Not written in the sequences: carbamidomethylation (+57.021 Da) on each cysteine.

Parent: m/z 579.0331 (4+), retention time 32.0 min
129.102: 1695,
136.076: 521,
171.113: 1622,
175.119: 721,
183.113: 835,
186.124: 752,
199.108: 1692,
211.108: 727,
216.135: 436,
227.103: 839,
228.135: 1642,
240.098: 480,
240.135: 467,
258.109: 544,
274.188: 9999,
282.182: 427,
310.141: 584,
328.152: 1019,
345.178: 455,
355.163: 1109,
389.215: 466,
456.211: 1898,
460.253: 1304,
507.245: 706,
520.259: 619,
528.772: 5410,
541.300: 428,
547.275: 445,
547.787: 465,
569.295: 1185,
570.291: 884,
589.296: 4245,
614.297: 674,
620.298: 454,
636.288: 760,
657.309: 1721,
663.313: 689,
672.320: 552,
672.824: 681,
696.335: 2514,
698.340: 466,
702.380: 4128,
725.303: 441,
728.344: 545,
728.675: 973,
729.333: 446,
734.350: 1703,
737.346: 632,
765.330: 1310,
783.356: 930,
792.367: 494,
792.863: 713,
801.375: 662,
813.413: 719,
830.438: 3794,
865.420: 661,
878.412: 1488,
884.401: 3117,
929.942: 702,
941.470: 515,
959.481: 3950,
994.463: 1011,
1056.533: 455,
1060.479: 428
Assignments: 507.245 = y5, 636.288 = y6 +E, 765.330 = y7 +E, 878.412 = y8 +L, 547.275 = y10^2 +SK, 672.320 = y12^2 +SY, 228.135 = b2 +LN, 129.102 = y1-18, 345.178 = y3-18, 620.298 = y11-17^2, 663.313 = y12-18^2, 792.367 = y14-17^2, 211.108 = b2-17, 520.259 = b9-18^2, 136.076 = imm(Y), 672.824 = y12^2 M+1, 792.863 = y14-17^2 M+1
Plausible peptides:
  LNVEEKQESYSKLEESGSEK (probable)
Modified residues: none
Elemental formula: C97H157N25O40
Mass error: +0.6 ppm
Share of listed intensity explained: 17%
Measured neutral mass: 2312.103 Da
Order not shown by the fragments: L1-N2, V3-E8, S9-Y10, S11-K12, S16-K20
Further peaks fit a co-eluting peptide: TPEQIEADVR/2 at m/z 579.29, with 175.119 = y1, 199.108 = b2, 274.188 = y2, 328.152 = b3, 389.215 = y3, 456.211 = b4, 460.253 = y4, 569.295 = b5, 589.296 = y5, 698.340 = b6, 702.380 = y6, 830.438 = y7, 884.401 = b8, 959.481 = y8, 1056.533 = y9

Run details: Sample: Lathyrus oleraceus. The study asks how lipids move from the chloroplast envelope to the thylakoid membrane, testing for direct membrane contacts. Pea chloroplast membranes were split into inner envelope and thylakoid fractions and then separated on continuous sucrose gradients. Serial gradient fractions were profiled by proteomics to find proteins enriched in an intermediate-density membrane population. The sample: material: chloroplast membrane fraction; extract: sucrose gradient membrane fraction, in-gel tryptic digest. The peptides result from digestion with trypsin. Acquired on Orbitrap Eclipse.